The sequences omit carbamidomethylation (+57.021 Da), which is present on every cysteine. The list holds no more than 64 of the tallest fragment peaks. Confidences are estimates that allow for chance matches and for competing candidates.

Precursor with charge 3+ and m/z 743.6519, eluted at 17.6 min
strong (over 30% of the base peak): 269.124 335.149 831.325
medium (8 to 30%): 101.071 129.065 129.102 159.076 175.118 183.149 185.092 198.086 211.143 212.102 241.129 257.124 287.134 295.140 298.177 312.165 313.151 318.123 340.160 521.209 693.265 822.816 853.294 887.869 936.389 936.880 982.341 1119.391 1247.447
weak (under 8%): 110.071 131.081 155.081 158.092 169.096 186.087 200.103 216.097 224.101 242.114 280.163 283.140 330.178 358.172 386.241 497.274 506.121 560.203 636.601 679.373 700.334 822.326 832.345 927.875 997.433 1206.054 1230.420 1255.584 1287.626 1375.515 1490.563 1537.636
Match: AGGTAPLSAQQQHECGDADCR
Assignment confidence: very strong, 99%
Modified residues: only the fixed ones | Formula: C86H137N31O35S2 | Calculated monoisotopic mass: 2227.9335 Da | Error: +0.2 ppm | Explained intensity: 74% | Neutral mass: 2227.934 Da | Residues the ladder does not order: A1-G2, S8-Q10, G16-D17, A18-D19
Labelled peaks: 335.149 y(2); 269.124 b(4)-H2O; 831.325 y(14)++; 1119.391 y(9); 521.209 y(4); 340.160 b(5)-H2O; 982.341 y(8); 183.149 internal PL-CO; 287.134 b(4); 198.086 internal GGT-H2O; 853.294 y(7); 211.143 internal PL; 936.389 y(16)++; 175.118 y(1); 1247.447 y(10); 693.265 y(6); 129.065 b(2); 887.869 y(15)++; 257.124 internal QQ; 159.076 internal GT; 822.816 y(14)-NH3++; 318.123 y(2)-NH3; 298.177 internal PLS; 101.071 a(2); 158.092 a(3); 169.096 internal AP; 560.203 y(9)++; 822.326 y(14)-H2O++; 186.087 b(3); 497.274 internal PLSAQ; 330.178 a(5); 110.071 Imm-H; 200.103 internal AQ; 358.172 b(5); 1375.515 y(11); 280.163 internal PLS-H2O; 927.875 y(16)-NH3++; 131.081 internal GT-CO; 216.097 internal GGT; 1230.420 y(10)-NH3

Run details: Recorded for this sample: run type: standard. The fragmentation method was HCD. The peptides are synthetic standards.